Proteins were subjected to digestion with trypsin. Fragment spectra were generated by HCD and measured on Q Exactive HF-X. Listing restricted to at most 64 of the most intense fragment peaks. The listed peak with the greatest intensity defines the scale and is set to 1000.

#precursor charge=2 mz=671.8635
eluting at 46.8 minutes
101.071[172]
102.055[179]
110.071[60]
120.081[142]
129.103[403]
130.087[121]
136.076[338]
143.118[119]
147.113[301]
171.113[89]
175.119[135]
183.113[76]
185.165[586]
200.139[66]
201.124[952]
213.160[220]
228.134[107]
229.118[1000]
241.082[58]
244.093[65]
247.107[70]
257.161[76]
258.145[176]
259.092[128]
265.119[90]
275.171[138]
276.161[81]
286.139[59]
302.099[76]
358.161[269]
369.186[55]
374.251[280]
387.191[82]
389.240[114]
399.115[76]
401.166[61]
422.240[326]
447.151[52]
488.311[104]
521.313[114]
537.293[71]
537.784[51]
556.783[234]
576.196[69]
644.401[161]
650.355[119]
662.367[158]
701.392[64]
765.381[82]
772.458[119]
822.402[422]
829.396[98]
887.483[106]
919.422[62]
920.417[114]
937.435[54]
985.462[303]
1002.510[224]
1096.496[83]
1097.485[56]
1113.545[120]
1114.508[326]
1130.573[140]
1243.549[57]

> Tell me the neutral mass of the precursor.
Subtract 1.00728 from the m/z and multiply the result by 2: 1341.712 Da.

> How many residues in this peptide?
13 residues long.

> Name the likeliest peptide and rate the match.
IVQDDGAGVVLEK
Confidence: 99%

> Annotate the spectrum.
  147.113 y1+
  389.240 y3+
  488.311 y4+
  644.401 y6+
  772.458 y8+
  887.483 y9+
  1002.510 y10+
  1130.573 y11+
  213.160 b2+
  129.103 y1-H2O+
  130.087 y1-NH3+
  258.145 y2-H2O+
  1113.545 y11-NH3+
  556.783 y11-H2O++
  185.165 a2+
  228.134 internal AGV
  244.093 internal DGA
  101.071 imm Q
  102.055 imm E
Probable co-eluting peptide: VEEYGDEVFQK [z=2] - b2+ 229.118, y2+ 275.171, b3+ 358.161, y3+ 422.240, y4+ 521.313, y5+ 650.355, y6+ 765.381, y7+ 822.402, y8+ 985.462, y9+ 1114.508, y10+ 1243.549